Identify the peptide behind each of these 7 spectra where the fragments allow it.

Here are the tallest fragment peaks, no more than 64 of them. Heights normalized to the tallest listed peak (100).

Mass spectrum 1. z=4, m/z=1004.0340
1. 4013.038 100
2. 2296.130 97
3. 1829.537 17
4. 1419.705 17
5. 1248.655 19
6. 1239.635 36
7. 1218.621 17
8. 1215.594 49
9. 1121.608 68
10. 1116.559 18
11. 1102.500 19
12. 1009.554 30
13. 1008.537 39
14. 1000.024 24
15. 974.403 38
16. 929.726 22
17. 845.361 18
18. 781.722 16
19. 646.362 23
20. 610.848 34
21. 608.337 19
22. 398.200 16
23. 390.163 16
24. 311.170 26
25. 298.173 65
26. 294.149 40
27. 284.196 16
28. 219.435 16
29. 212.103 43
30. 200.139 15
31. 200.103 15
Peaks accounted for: -
Proposed peptide: unknown

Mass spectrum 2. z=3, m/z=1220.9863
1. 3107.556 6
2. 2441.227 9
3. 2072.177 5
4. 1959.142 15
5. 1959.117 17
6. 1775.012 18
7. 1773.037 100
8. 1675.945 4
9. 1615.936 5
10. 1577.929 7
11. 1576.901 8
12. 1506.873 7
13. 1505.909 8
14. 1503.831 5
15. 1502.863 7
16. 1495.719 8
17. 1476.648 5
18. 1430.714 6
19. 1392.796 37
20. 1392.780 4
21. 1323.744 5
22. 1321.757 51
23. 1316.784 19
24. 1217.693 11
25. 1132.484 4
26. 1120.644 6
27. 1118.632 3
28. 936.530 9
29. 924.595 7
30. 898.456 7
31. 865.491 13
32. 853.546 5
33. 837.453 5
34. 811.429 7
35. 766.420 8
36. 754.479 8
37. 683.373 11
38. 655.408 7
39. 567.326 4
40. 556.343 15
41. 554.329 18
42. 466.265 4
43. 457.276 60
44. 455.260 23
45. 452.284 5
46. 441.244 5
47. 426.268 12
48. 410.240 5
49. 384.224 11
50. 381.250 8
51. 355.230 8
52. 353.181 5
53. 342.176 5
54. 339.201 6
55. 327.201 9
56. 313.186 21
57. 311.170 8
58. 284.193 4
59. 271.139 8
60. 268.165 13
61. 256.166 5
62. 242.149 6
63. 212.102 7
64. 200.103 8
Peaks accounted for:
m/z 457.28: y4
m/z 556.34: y5 +V
m/z 655.41: y6 +V
m/z 754.48: y7 +V
m/z 853.55: y8 +V
m/z 924.60: y9 +A
m/z 1321.76: y12 +PYH
m/z 1392.80: y13 +A
m/z 1576.90: y15 +AI
m/z 1773.04: y17 +PV
m/z 1959.12: y18 +W
m/z 2072.18: y19 +I
m/z 313.19: b3 +LAQ
m/z 384.22: b4 +A
m/z 455.26: b5 +A
m/z 554.33: b6 +V
m/z 683.37: b7 +E
m/z 811.43: b8 +Q
m/z 898.46: b9 +S
m/z 1476.65: b14
m/z 200.10: internal-AQ
m/z 212.10: internal-PN
m/z 242.15: internal-AAV
m/z 256.17: internal-AIA
m/z 268.17: internal-PVA
m/z 271.14: internal-AQA
m/z 311.17: internal-VPN
m/z 342.18: internal-AQAA
m/z 355.23: internal-VAIA
m/z 381.25: internal-PVAI
m/z 410.24: internal-VVPN
m/z 452.28: internal-PVAIA
Proposed peptide: LAQAAVEQSYDENGIIWPVAIAPYHAVVVVPNVK (99%)
Formula: C170H262N42O48 | Protein match: Proline--tRNA ligase (proS, B1XP53)

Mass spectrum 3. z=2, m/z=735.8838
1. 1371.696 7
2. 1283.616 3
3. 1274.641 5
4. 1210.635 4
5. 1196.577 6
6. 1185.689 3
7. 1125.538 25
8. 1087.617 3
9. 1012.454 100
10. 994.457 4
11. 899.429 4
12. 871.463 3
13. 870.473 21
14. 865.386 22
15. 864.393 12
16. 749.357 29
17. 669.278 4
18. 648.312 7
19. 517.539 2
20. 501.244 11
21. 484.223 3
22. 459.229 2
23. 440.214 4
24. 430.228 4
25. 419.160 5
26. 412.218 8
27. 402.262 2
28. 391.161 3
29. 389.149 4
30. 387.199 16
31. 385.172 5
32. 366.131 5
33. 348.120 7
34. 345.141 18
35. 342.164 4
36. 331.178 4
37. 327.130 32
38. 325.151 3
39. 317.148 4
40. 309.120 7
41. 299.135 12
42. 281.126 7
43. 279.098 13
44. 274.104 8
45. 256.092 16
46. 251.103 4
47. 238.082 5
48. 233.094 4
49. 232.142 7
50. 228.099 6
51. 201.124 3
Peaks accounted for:
m/z 232.14: y2 +GR
m/z 870.47: y8
m/z 1274.64: y12
m/z 1371.70: y13 +P
m/z 1210.64: y12-CH4SO
Proposed peptide: VPSGM(ox)LPALELDGR (65%)

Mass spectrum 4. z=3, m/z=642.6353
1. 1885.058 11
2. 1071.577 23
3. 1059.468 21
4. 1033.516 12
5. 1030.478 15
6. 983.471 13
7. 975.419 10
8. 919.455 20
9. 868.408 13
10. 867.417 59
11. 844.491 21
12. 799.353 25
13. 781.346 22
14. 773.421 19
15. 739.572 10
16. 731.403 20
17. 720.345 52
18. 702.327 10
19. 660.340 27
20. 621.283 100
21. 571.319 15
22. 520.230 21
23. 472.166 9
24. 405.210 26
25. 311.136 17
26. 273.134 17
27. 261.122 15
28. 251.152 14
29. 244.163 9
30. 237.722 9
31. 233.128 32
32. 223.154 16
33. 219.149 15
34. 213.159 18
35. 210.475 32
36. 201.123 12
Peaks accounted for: -
Proposed peptide: none found

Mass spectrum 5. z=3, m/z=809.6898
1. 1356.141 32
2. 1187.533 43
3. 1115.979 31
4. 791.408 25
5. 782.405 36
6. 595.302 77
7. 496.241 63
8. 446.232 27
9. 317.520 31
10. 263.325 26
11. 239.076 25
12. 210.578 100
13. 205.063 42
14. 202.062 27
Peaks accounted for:
m/z 446.23: y4
m/z 205.06: b2 +M(ox)G
m/z 791.41: b8
Proposed peptide: M(ox)GGTTLITADHGNAEYM(ox)ADQNGK (60%)

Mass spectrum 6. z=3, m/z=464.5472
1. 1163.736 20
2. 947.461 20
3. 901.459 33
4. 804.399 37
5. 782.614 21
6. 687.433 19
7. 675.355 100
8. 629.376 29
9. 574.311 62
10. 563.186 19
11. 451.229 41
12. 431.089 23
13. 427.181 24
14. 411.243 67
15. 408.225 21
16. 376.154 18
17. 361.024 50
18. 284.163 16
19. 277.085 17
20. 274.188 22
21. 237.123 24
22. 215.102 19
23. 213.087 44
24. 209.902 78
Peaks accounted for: -
Proposed peptide: not identified

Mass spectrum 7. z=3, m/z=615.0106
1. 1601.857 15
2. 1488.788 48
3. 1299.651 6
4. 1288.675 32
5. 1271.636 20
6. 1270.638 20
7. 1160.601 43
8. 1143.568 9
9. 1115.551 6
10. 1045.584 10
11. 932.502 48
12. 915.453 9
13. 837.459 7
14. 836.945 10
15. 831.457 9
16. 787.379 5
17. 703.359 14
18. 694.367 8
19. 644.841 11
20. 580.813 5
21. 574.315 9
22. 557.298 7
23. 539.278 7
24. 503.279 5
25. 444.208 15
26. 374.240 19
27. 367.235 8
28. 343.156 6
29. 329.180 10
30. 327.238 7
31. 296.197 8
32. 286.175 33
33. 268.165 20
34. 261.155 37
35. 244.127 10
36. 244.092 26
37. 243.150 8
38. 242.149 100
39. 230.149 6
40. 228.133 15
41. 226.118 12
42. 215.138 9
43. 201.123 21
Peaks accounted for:
m/z 831.46: y7
m/z 1045.58: y9 +TI
m/z 580.81: y10^2 +D
m/z 1288.68: y12 +AG
m/z 644.84: y12^2
m/z 1271.64: y12-NH3
Proposed peptide: LITNLAGDTITEVLVDR (45%)

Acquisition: The study covers Synechococcus sp. and Picosynechococcus sp. PCC 7002. Digestion protease: trypsin. The instrument was Q Exactive HF-X. Fragment m/z values are singly charged equivalents where a charge could be assigned, and as recorded otherwise.